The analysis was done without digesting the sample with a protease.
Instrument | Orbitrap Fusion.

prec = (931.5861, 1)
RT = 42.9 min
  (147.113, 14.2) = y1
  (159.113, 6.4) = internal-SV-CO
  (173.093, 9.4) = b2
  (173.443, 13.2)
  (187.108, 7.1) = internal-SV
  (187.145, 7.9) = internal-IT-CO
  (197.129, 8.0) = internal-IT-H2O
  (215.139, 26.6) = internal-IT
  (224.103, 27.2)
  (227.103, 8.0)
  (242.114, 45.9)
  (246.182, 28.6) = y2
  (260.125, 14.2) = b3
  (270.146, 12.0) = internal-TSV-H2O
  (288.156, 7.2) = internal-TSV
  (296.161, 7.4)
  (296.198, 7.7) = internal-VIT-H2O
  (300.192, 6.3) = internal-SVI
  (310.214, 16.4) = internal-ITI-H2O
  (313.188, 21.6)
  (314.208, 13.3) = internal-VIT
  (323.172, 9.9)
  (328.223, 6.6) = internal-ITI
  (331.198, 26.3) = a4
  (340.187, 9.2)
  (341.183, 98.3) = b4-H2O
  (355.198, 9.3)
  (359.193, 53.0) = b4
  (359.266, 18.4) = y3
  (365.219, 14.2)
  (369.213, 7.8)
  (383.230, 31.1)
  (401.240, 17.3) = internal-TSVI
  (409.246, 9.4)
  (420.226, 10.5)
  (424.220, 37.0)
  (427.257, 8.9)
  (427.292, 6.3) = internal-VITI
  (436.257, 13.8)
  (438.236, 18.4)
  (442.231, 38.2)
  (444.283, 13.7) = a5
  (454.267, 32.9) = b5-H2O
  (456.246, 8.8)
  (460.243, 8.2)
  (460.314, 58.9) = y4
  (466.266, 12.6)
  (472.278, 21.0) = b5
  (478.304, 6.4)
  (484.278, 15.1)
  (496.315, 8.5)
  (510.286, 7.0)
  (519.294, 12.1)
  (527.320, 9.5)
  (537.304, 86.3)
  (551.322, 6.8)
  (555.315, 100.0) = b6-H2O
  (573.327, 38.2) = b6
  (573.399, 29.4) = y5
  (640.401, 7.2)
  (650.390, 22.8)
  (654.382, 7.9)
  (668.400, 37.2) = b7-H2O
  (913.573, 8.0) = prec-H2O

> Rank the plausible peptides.
#1 ATSVITIVK (confident, 99%)

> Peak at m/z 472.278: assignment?
That peak, m/z 472.278, is b5: the first 5 residues (ATSVI), charge 1+.